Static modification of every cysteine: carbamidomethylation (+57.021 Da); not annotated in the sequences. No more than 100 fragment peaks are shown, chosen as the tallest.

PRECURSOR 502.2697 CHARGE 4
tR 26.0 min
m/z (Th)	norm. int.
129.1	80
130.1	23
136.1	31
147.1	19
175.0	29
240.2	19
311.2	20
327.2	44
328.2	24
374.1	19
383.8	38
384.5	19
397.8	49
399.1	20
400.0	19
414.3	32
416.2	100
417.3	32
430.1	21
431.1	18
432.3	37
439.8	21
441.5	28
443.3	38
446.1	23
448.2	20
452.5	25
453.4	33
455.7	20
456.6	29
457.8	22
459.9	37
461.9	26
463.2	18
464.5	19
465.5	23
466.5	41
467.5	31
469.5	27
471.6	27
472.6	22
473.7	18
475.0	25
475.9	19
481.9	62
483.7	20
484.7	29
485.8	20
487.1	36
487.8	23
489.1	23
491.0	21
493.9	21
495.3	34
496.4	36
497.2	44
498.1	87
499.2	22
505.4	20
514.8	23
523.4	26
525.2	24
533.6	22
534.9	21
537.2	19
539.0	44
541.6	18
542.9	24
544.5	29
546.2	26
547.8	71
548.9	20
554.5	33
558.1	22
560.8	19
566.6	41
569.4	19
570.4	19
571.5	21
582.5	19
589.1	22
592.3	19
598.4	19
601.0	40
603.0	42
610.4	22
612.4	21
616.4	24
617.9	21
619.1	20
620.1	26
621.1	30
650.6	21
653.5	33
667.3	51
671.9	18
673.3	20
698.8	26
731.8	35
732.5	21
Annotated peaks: y1+ +R at 175.0, y4+ +PGS at 416.2, y6+ +EK at 673.3, y11++ at 621.1, b6+ at 653.5, b6++ at 327.2, b7++ +L at 383.8, b8++ +P at 432.3, b9++ +V at 481.9, b10++ +N at 539.0, b11++ +Q at 603.0, b12++ +E at 667.3, b13++ +E at 731.8, a1+ at 129.1, prec-H2O++++ at 498.1, y4+ isotope at 417.3
Top candidate: RRGAPDLPVNQEEKPGSR
Estimated probability: 0.99
Also possible: none
Modified residues: none; Calculated mass: 2005.0453 Da; Precursor mass error: +2.2 ppm; Share of listed intensity explained: 27%; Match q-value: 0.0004

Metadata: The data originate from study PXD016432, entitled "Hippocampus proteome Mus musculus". Sample from Mus musculus. Proteolysis was carried out with trypsin. How were the spectra acquired? On Orbitrap Fusion ETD, using HCD. Fragments were measured at unit resolution, so match them within 0.5 m/z.